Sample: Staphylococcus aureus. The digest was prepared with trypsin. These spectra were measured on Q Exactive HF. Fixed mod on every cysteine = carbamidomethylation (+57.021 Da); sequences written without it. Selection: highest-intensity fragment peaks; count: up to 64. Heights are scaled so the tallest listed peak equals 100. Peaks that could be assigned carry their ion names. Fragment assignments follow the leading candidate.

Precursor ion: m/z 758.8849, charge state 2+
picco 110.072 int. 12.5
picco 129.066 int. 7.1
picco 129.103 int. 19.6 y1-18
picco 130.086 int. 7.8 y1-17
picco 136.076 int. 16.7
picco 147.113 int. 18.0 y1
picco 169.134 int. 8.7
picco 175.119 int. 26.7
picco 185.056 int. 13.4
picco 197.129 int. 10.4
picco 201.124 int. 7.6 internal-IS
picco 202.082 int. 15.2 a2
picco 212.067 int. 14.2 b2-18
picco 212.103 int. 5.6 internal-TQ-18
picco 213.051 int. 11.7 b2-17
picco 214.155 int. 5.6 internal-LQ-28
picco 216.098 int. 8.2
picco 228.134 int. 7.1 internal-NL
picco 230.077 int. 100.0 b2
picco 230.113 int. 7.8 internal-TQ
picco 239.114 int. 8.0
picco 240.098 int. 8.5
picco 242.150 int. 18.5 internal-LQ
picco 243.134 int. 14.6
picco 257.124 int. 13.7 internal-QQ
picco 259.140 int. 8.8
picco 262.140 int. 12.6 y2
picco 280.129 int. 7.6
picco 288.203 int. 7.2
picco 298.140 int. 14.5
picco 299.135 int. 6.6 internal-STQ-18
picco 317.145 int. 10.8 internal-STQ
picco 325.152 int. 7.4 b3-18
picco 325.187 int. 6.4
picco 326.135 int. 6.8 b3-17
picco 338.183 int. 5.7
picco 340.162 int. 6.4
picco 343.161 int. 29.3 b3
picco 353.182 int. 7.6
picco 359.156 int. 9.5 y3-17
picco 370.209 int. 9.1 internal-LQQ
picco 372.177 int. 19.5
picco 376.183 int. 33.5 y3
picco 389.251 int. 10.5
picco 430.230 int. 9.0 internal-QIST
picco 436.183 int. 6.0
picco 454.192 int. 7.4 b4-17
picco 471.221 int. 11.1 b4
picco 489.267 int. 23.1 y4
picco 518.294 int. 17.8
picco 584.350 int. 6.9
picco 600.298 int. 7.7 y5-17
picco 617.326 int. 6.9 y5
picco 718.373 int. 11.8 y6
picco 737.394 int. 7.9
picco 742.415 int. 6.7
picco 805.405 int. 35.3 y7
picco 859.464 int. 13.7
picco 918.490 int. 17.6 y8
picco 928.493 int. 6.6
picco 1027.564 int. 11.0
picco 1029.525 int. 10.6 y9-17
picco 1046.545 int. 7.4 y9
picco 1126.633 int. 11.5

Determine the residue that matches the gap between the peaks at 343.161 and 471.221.
Difference 128.060, in line with glutamine (Q) (residue mass 128.059).

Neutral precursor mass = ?
Multiplying (m/z − 1.00728) by 2 gives a neutral mass of 1515.755 Da.

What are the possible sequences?
DNLQQISTQINDK
Conf.: high, 99%
Other possibilities: none close

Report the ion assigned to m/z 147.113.
m/z 147.113 is y1: the last residue (K), charge 1+.

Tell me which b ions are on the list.
b2, b3 and b4.

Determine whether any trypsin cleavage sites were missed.
Zero.

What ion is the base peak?
Assignment for m/z 230.077: b2, i.e. the first 2 residues (DN), charge 1+.